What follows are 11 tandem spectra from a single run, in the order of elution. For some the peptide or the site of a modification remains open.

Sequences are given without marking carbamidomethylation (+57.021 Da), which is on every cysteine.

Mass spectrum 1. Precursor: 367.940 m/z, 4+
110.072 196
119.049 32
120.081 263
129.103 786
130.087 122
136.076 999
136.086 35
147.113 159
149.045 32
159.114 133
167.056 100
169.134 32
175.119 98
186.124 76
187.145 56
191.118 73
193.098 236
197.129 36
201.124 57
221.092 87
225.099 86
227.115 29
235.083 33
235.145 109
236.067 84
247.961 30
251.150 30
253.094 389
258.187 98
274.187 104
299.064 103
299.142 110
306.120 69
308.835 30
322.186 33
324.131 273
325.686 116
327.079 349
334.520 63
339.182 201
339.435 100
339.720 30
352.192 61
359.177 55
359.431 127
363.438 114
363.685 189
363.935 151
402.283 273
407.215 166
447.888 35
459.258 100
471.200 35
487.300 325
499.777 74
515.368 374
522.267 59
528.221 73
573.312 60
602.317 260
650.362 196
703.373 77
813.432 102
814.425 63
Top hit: DHAFGKYYSRPK
Confidence: 99%
Modifications: none; Molecular formula: C68H97N19O18; Neutral mass: 1467.731 Da
Fragment ions: 147.113 y1, 487.300 y4, 650.362 y5, 325.686 y5²⁺, 813.432 y6, 407.215 y6²⁺, 499.777 y8²⁺, 573.312 y9²⁺, 339.182 y11⁴⁺, 253.094 b2, 324.131 b3, 471.200 b4, 528.221 b5, 129.103 y1-H2O, 130.087 y1-NH3, 235.145 y4-H2O²⁺, 235.083 b2-H2O, 306.120 b3-H2O, 225.099 a2, 363.438 parent-H2O⁴⁺, 363.685 parent-NH3⁴⁺, 186.124 int. GK, 110.072 immonium H, 120.081 immonium F, 136.076 immonium Y, 339.435 y11⁴⁺ iso1, 363.935 parent-NH3⁴⁺ iso1

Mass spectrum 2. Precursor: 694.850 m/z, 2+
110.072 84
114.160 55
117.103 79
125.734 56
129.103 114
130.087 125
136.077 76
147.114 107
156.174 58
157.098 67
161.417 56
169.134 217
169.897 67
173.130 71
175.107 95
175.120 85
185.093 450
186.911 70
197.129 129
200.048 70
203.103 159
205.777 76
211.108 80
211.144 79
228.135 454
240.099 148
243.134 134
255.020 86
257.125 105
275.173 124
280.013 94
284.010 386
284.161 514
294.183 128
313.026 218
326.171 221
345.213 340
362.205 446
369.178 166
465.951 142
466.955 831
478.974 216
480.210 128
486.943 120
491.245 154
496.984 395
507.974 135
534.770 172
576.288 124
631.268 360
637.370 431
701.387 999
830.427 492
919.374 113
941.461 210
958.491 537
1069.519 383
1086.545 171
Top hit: TTVQQEPLESGAK isolated at M+1
Confidence: 80%
Not ruled out: TTVQ[Deamidated]QEPLESGAK, probability 10%
Neutral mass: 1387.685 Da (M+1 peak)
Fragment ions (best match): 147.114 y1, 275.173 y3, 362.205 y4, 491.245 y5, 701.387 y7, 830.427 y8, 958.491 y9, 1086.545 y10, 203.103 b2, 129.103 y1-H2O, 130.087 y1-NH3, 941.461 y9-NH3, 1069.519 y10-NH3, 534.770 y10-H2O²⁺, 185.093 b2-H2O, 284.161 b3-H2O, 175.107 a2, 211.144 int. PL, 228.135 int. VQ, 243.134 int. LE, 257.125 int. QQ

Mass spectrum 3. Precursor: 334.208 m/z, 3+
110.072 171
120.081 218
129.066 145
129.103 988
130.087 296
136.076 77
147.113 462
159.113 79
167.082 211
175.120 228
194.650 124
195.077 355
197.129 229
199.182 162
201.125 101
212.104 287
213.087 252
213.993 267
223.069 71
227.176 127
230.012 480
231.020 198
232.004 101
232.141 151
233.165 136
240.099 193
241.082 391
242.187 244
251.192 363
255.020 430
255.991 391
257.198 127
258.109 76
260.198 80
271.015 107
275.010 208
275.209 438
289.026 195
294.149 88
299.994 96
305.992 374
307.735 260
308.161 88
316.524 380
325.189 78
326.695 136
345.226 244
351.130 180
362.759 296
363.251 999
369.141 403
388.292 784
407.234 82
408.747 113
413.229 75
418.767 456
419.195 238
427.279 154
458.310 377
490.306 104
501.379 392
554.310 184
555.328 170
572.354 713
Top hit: QEQ[Deamidated]LLLKK
Confidence: 95%
Not ruled out: Q[Deamidated]EQLLLKK, probability 5%
Modifications: deamidation on Q3; Molecular formula: C45H81N11O14; Neutral mass: 999.602 Da
Fragment ions (best match): 147.113 y1, 275.209 y2, 388.292 y3, 194.650 y3²⁺, 501.379 y4, 251.192 y4²⁺, 307.735 y5²⁺, 258.109 b2, 129.103 y1-H2O, 130.087 y1-NH3, 257.198 y2-H2O, 240.099 b2-H2O, 241.082 b2-NH3, 369.141 b3-H2O

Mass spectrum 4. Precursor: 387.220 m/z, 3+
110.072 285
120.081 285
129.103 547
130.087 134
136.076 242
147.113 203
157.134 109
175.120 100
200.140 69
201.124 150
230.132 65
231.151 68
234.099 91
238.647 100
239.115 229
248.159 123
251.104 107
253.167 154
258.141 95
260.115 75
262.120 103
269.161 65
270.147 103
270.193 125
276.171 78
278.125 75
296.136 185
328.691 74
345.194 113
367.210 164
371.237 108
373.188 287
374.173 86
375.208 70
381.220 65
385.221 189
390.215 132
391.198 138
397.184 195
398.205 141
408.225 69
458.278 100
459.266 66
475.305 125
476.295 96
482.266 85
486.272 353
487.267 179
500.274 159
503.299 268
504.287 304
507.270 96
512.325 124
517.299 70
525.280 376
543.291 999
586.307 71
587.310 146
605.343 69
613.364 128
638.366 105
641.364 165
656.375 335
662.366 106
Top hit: KFN[Deamidated]ILGTHTK
Confidence: 90%
Modifications: deamidation on N3; Molecular formula: C53H86N14O15; Neutral mass: 1158.638 Da
Fragment ions: 147.113 y1, 248.159 y2, 385.221 y3, 486.272 y4, 543.291 y5, 656.375 y6, 328.691 y6²⁺, 276.171 b2, 391.198 b3, 504.287 b4, 507.270 b9²⁺, 129.103 y1-H2O, 130.087 y1-NH3, 367.210 y3-H2O, 525.280 y5-H2O, 638.366 y6-H2O, 373.188 b3-H2O, 374.173 b3-NH3, 381.220 parent-H2O³⁺, 239.115 int. TH, 278.125 int. GTH-H2O, 296.136 int. GTH, 397.184 int. GTHT, 110.072 immonium H, 120.081 immonium F

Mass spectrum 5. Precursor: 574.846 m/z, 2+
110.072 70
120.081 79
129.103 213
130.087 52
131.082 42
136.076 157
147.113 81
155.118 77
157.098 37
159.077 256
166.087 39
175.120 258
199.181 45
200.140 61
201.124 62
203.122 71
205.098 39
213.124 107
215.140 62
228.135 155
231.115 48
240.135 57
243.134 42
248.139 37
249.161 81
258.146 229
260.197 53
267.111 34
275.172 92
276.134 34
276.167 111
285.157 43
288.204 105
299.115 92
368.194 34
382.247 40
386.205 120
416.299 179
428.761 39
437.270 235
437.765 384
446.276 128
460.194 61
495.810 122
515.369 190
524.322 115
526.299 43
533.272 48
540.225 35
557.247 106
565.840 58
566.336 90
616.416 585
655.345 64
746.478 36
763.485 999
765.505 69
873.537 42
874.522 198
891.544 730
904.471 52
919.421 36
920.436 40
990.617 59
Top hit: TGVQFTVKLR
Confidence: 99%
Modifications: none; Molecular formula: C52H89N15O14; Neutral mass: 1147.677 Da
Fragment ions: 175.120 y1, 288.204 y2, 416.299 y3, 515.369 y4, 616.416 y5, 763.485 y6, 382.247 y6²⁺, 891.544 y7, 446.276 y7²⁺, 990.617 y8, 495.810 y8²⁺, 524.322 y9²⁺, 159.077 b2, 258.146 b3, 386.205 b4, 533.272 b5, 873.537 y7-H2O, 874.522 y7-NH3, 437.270 y7-H2O²⁺, 437.765 y7-NH3²⁺, 240.135 b3-H2O, 368.194 b4-H2O, 131.082 a2, 565.840 parent-H2O²⁺, 566.336 parent-NH3²⁺, 129.103 int. GV-CO, 157.098 int. GV, 200.140 int. VQ-CO, 201.124 int. TV, 228.135 int. VQ, 248.139 int. QF-CO, 276.134 int. QF, 285.157 int. GVQ, 120.081 immonium F

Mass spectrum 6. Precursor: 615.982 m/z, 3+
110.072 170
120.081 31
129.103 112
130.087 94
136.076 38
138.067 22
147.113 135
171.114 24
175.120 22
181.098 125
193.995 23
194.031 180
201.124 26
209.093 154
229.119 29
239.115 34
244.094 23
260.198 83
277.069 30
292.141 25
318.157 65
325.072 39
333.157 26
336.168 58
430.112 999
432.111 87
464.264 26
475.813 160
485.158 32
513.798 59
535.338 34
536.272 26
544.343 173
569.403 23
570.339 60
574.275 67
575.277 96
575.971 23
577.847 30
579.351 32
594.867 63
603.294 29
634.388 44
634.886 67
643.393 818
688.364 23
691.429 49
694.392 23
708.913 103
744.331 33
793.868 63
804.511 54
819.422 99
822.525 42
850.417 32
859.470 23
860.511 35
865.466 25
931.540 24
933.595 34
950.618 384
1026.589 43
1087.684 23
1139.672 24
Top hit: [Carbamyl]-Q[Deamidated]PCMPTHPQRPLVLK
Confidence: 65%
Not ruled out: [Carbamyl]-QPCMPTHPQRPLVLK isolated at M+1, probability 25%
Neutral mass: 1844.924 Da
Fragment ions (best match): 147.113 y1, 260.198 y2, 569.403 y5, 950.618 y8, 475.813 y8²⁺, 1087.684 y9, 544.343 y9²⁺, 594.867 y10²⁺, 643.393 y11²⁺, 708.913 y12²⁺, 129.103 y1-H2O, 130.087 y1-NH3, 933.595 y8-NH3, 634.388 y11-H2O²⁺, 634.886 y11-NH3²⁺, 239.115 int. TH, 318.157 int. PTH-H2O, 336.168 int. PTH, 691.429 int. PQRPLV, 110.072 immonium H

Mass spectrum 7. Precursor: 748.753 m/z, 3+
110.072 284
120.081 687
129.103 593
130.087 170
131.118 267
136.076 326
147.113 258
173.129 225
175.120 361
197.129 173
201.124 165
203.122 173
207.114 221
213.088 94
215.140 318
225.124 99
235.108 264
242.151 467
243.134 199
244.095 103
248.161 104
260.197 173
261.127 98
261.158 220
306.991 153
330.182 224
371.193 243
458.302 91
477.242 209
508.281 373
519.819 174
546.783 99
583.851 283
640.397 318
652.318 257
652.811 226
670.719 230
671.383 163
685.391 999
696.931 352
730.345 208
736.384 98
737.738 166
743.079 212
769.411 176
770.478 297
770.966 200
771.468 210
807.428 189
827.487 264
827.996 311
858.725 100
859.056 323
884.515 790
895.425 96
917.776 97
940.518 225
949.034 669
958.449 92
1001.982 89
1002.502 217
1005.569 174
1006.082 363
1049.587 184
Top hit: FSLENNFLLQHNIRKSKR
Confidence: 99%
Modifications: none; Molecular formula: C100H162N32O27; Neutral mass: 2243.237 Da
Fragment ions: 175.120 y1, 519.819 y8²⁺, 583.851 y9²⁺, 640.397 y10²⁺, 696.931 y11²⁺, 770.478 y12²⁺, 827.487 y13²⁺, 884.515 y14²⁺, 949.034 y15²⁺, 1005.569 y16²⁺, 670.719 y16³⁺, 235.108 b2, 477.242 b4, 940.518 y15-NH3²⁺, 330.182 b3-H2O, 207.114 a2, 743.079 parent-NH3³⁺, 110.072 immonium H, 120.081 immonium F, 827.996 y13²⁺ iso1

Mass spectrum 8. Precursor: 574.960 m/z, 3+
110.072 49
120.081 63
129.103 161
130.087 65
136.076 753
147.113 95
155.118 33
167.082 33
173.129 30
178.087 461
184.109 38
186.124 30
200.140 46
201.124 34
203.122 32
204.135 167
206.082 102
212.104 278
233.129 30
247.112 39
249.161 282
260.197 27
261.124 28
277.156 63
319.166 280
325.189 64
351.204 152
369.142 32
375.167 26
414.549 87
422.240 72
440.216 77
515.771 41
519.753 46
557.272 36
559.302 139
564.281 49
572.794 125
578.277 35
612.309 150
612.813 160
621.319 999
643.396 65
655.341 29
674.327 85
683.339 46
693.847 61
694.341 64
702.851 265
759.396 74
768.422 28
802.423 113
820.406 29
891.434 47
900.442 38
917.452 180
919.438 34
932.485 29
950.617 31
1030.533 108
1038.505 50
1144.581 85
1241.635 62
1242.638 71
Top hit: [Acetyl]-YLYPNIDKDHAFGK
Confidence: 99%
Modifications: acetylation on the N-terminus; Molecular formula: C81H115N19O23; Neutral mass: 1721.858 Da
Fragment ions: 147.113 y1, 204.135 y2, 351.204 y3, 422.240 y4, 559.302 y5, 674.327 y6, 802.423 y7, 917.452 y8, 1030.533 y9, 515.771 y9²⁺, 1144.581 y10, 572.794 y10²⁺, 1241.635 y11, 621.319 y11²⁺, 414.549 y11³⁺, 702.851 y12²⁺, 759.396 y13²⁺, 206.082 b1, 319.166 b2, 129.103 y1-H2O, 130.087 y1-NH3, 186.124 y2-H2O, 564.281 y10-NH3²⁺, 612.309 y11-H2O²⁺, 693.847 y12-H2O²⁺, 694.341 y12-NH3²⁺, 178.087 a1, 184.109 int. PN-CO, 212.104 int. PN, 233.129 int. YP-CO, 249.161 int. LY-CO, 261.124 int. YP, 277.156 int. LY, 325.189 int. PNI, 375.167 int. YPN, 440.216 int. PNID, 683.339 int. PNIDKD, 110.072 immonium H, 120.081 immonium F, 136.076 immonium Y, 612.813 y11-H2O²⁺ iso1, 1242.638 y11 iso1

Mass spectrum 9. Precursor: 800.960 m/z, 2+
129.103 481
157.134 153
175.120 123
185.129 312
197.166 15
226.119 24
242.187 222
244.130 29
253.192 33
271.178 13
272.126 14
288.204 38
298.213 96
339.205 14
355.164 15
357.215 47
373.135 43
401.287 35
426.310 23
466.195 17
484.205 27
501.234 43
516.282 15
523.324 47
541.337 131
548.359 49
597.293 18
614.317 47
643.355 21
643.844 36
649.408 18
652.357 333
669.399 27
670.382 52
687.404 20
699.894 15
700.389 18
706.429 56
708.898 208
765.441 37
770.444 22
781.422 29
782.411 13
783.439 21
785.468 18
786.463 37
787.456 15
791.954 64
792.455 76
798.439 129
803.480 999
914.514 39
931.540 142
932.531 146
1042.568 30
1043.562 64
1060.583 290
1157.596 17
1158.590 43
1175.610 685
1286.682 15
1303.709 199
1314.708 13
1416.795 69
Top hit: ALLKDQ[Deamidated]QPGTFLLR
Confidence: 55%
Not ruled out: ALLKDQQ[Deamidated]PGTFLLR, probability 40%
Neutral mass: 1599.905 Da
Fragment ions (best match): 175.120 y1, 288.204 y2, 401.287 y3, 548.359 y4, 649.408 y5, 706.429 y6, 803.480 y7, 931.540 y8, 1060.583 y9, 1175.610 y10, 1303.709 y11, 652.357 y11²⁺, 1416.795 y12, 708.898 y12²⁺, 765.441 y13²⁺, 185.129 b2, 298.213 b3, 426.310 b4, 541.337 b5, 670.382 b6, 798.439 b7, 271.178 y2-NH3, 785.468 y7-H2O, 914.514 y8-NH3, 1042.568 y9-H2O, 1043.562 y9-NH3, 1157.596 y10-H2O, 1158.590 y10-NH3, 1286.682 y11-NH3, 643.355 y11-H2O²⁺, 643.844 y11-NH3²⁺, 699.894 y12-H2O²⁺, 700.389 y12-NH3²⁺, 523.324 b5-H2O, 157.134 a2, 770.444 a7, 791.954 parent-H2O²⁺, 226.119 int. QP, 242.187 int. LK, 244.130 int. KD, 355.164 int. Q[Deamidated]QP, 357.215 int. LKD, 373.135 int. DQ[Deamidated]Q, 501.234 int. KDQ[Deamidated]Q, 516.282 int. PGTFL, 792.455 parent-H2O²⁺ iso1

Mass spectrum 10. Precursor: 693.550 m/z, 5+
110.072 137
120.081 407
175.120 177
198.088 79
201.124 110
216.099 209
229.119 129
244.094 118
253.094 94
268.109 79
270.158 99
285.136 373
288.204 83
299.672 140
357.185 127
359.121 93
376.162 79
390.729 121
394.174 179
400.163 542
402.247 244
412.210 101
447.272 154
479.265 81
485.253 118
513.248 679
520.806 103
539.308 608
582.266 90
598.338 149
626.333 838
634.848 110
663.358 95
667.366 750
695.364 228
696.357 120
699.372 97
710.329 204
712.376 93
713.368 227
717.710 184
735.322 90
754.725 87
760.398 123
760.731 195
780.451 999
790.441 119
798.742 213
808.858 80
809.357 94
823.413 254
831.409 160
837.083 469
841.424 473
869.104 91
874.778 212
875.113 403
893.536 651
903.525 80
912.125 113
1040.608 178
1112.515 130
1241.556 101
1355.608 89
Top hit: FHDLLSQLDDQ[Deamidated]YSRFSLENNFLLQHNIR
Confidence: 80%
Not ruled out: FHDLLSQLDDQYSRFSLENNFLLQHNIR isolated at M+1, probability 15%
Neutral mass: 3462.714 Da
Fragment ions (best match): 175.120 y1, 288.204 y2, 402.247 y3, 539.308 y4, 270.158 y4²⁺, 667.366 y5, 780.451 y6, 390.729 y6²⁺, 893.536 y7, 447.272 y7²⁺, 1040.608 y8, 520.806 y8²⁺, 634.848 y10²⁺, 699.372 y11²⁺, 663.358 y16³⁺, 717.710 y17³⁺, 760.731 y18³⁺, 875.113 y21³⁺, 285.136 b2, 400.163 b3, 513.248 b4, 626.333 b5, 713.368 b6, 357.185 b6²⁺, 841.424 b7, 823.413 b7-H2O, 412.210 b7-H2O²⁺, 485.253 a4, 598.338 a5, 198.088 int. SQ-H2O, 201.124 int. LS, 216.099 int. SQ, 229.119 int. DL, 244.094 int. EN, 253.094 int. HD, 376.162 int. NNF, 479.265 int. HDLL, 110.072 immonium H, 120.081 immonium F

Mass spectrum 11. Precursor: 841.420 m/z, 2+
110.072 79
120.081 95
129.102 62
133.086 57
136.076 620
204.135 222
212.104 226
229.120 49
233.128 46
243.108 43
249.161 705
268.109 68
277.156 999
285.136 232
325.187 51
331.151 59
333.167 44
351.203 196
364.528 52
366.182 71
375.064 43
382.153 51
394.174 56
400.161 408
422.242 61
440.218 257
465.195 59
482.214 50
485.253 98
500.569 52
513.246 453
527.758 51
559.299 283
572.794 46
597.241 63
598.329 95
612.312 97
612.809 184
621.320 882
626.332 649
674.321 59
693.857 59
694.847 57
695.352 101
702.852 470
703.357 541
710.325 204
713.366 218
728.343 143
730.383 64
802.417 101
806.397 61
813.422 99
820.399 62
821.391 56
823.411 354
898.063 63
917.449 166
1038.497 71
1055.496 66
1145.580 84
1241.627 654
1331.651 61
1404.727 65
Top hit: YLYPNIDKDHAFGK isolated at M+1
Confidence: 90%
Modifications: none; Molecular formula: C79H113N19O22; Neutral mass: 1680.825 Da (M+1 peak)
Fragment ions: 204.135 y2, 351.203 y3, 422.242 y4, 559.299 y5, 674.321 y6, 802.417 y7, 917.449 y8, 572.794 y10²⁺, 1241.627 y11, 621.320 y11²⁺, 702.852 y12²⁺, 277.156 b2, 440.218 b3, 129.102 y1-H2O, 612.312 y11-H2O²⁺, 612.809 y11-NH3²⁺, 249.161 a2, 212.104 int. PN, 229.120 int. ID, 325.187 int. PNI, 110.072 immonium H, 120.081 immonium F, 136.076 immonium Y, 703.357 y12²⁺ iso1

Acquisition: Source species: Homo sapiens. Digestion protease: trypsin. Fragmentation technique: HCD.